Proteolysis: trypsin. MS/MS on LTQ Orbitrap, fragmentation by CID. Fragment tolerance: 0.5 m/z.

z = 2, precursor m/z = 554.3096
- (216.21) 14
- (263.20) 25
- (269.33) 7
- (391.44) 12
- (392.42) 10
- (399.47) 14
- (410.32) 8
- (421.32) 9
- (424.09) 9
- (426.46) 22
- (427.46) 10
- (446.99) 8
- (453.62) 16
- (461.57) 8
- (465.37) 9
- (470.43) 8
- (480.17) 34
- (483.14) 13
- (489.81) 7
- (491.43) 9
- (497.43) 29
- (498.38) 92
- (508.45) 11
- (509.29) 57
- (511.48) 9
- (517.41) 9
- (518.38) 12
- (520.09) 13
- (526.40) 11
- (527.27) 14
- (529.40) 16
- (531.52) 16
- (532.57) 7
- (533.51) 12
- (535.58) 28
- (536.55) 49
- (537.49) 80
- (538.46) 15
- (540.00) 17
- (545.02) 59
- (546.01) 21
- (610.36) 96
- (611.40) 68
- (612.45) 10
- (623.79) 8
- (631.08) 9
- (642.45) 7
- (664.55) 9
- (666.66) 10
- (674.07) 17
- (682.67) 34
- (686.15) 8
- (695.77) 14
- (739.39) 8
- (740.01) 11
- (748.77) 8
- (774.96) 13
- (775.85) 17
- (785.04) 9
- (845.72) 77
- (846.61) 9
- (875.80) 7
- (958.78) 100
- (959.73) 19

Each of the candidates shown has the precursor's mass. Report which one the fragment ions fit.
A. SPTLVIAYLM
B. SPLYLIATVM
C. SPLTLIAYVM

Which one? A, SPTLVIAYLM. Looking at matched b and y ions, we get 10 for A, 3 for B and 3 for C.

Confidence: 99%
Peaks accounted for:
263.20,y2
426.46,y3
497.43,y4
610.36,y5
399.47,b4
498.38,b5
682.67,b7
845.72,b8
958.78,b9
269.33,b3-NH3
664.55,b7-H2O
545.02,parent-H2O++
846.61,b8 isotope
959.73,b9 isotope